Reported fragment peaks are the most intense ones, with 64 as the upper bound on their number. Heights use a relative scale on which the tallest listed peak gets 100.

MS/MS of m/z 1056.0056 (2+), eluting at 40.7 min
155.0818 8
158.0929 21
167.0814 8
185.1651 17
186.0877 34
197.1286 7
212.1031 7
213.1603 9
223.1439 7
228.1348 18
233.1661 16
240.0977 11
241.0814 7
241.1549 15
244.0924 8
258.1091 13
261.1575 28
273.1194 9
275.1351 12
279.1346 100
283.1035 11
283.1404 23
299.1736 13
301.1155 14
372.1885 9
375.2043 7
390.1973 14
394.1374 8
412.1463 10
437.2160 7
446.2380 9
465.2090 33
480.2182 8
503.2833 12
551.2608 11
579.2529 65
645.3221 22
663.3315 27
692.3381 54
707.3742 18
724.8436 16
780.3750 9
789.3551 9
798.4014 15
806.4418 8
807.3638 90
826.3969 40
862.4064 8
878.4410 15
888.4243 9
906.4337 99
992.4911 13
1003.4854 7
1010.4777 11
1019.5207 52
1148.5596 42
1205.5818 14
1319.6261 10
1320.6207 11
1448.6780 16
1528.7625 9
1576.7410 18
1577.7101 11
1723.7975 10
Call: no confident match
Precursor neutral mass: 2109.997 Da

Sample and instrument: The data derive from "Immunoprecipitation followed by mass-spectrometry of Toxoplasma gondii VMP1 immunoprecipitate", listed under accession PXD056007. The biological source of the sample is Toxoplasma gondii RH. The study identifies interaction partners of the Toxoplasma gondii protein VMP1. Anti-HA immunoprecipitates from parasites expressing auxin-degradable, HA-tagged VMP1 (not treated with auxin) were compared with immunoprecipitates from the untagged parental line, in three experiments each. Sample details: strain: RH TIR1; material: tachyzoites grown in human foreskin fibroblasts; genotype: VMP1 auxin-inducible degron, HA-tagged; treatment: no auxin (IAA); time: 48 h post-infection; extract: anti-HA immunoprecipitate. The digestion used trypsin. Setup: Q Exactive HF, HCD.